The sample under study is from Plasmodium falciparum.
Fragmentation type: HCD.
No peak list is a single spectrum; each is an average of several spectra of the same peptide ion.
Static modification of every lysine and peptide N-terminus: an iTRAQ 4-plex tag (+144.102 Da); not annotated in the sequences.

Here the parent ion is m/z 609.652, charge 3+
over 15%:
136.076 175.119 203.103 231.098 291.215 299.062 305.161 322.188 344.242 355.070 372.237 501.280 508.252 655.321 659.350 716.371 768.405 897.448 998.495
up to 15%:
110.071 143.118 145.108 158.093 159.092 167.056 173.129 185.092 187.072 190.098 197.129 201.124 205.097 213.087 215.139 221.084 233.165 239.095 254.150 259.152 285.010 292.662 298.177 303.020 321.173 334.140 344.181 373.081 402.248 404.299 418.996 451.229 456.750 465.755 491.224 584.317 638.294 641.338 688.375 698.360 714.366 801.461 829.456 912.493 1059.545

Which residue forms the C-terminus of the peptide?
Arginine, R.

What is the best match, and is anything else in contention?
GGIETGGITELFGEFR
Conf.: 99%

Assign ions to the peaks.
tag ion at 145.108, y1-NH3 at 158.093, y1 at 175.119, internal-GE at 187.072, internal-IT-H2O at 197.129, internal-ET-CO at 203.103, internal-FG at 205.097, internal-ET-H2O at 213.087, internal-IT at 215.139, internal-ET at 231.098, b2 at 259.152, y2-NH3 at 305.161, y2 at 322.188, internal-FGE at 334.140, internal-IET at 344.181, a3 at 344.242, b3 at 372.237, y3 at 451.229, y4-NH3 at 491.224, b4 at 501.280, y4 at 508.252, b5-H2O at 584.317, y5-NH3 at 638.294, b6-H2O at 641.338, y5 at 655.321, b6 at 659.350, a7 at 688.375, b7-H2O at 698.360, b7 at 716.371, y6 at 768.405, a8 at 801.461, b8 at 829.456, y7 at 897.448, b9-H2O at 912.493, y8 at 998.495, b10 at 1059.545

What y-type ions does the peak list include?
y1, y2, y3, y4, y5, y6, y7 and y8.

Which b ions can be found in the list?
b2, b3, b4, b6, b7, b8 and b10.